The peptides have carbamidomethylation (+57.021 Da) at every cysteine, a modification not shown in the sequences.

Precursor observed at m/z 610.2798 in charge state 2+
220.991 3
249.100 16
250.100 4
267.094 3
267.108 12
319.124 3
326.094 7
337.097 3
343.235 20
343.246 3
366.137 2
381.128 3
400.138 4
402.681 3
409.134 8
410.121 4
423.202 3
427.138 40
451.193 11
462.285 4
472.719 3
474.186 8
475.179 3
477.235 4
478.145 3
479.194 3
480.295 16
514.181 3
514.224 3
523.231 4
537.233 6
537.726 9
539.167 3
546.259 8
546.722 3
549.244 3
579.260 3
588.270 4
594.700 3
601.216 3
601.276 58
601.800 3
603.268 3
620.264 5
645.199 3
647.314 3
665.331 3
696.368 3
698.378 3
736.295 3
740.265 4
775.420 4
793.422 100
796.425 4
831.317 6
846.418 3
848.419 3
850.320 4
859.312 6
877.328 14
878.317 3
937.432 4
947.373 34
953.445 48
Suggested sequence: EHCPSEHPVK [0.99]
PTMs: only the fixed ones; Elemental formula: C51H78N16O17S; Intensity explained: 66%; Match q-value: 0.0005; Order not shown by the fragments: E1-H2, S5-E6, P8-V9
Explained peaks: b2-18 = 249.100; b2 = 267.108; y3 = 343.235; b3-18 = 409.134; b3 = 427.138; int(PSEH) = 451.193; y4-18 = 462.285; y8^2+ = 477.235; y4 = 480.295; b9^2+ = 537.233; precursor-18^2+ = 601.276; int(PSEHPV) = 647.314; y6 = 696.368; b6 = 740.265; y7-18 = 775.420; y7 = 793.422; b7-18 = 859.312; b7 = 877.328; y8 = 953.445

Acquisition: This one is from Adineta vaga. Sample conditions: material: whole animal soluble protein extract. Protein digestion was performed with trypsin. Analysis was carried out on timsTOF Pro.